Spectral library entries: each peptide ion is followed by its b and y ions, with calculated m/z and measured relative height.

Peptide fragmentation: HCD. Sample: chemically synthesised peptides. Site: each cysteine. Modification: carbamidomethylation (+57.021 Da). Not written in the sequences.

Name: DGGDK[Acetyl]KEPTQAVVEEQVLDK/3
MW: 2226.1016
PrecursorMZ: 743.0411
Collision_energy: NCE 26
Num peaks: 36
147.113 50 y(1)
173.056 40 b(2)
230.077 30 b(3)
262.140 150 y(2)
345.104 60 b(4)
375.224 110 y(3)
435.204 40 b(8)²⁺
474.292 80 y(4)
480.256 90 y(8)²⁺
485.727 90 b(9)²⁺
515.210 100 b(5)
549.757 280 b(10)²⁺
585.275 989 b(11)²⁺
602.351 90 y(5)
629.338 10 y(11)²⁺
634.810 230 b(12)²⁺
643.305 50 b(6)
684.344 50 b(13)²⁺
728.388 20 y(13)²⁺
731.393 290 y(6)
748.865 20 b(14)²⁺
772.347 260 b(7)
813.386 50 b(15)²⁺
856.957 60 y(15)²⁺
860.436 649 y(7)
877.416 10 b(16)²⁺
926.950 20 b(17)²⁺
942.010 50 y(16)²⁺
959.504 999 y(8)
970.448 100 b(9)
1058.573 380 y(9)
1098.506 60 b(10)
1129.610 260 y(10)
1169.543 140 b(11)
1257.668 40 y(11)
1268.612 80 b(12)

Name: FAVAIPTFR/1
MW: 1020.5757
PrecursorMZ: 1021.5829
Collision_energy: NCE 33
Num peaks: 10
175.119 528 y(1)
219.113 257 b(2)
318.181 842 b(3)
322.187 157 y(2)
389.218 999 b(4)
502.302 171 b(5)
520.288 714 y(4)
633.372 128 y(5)
704.409 86 y(6)
803.477 43 y(7)

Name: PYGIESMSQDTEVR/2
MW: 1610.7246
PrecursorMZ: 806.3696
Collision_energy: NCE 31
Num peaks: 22
175.119 190 y(1)
261.123 450 b(2)
274.187 260 y(2)
318.145 999 b(3)
403.230 599 y(3)
431.229 230 b(4)
483.221 10 y(8)²⁺
504.278 320 y(4)
560.271 190 b(5)
619.305 120 y(5)
647.304 70 b(6)
647.801 20 y(11)²⁺
747.363 150 y(6)
757.843 30 y(13)²⁺
834.395 480 y(7)
965.436 310 y(8)
1052.468 729 y(9)
1108.462 30 b(10)
1181.510 959 y(10)
1294.594 150 y(11)
1351.616 749 y(12)
1514.679 150 y(13)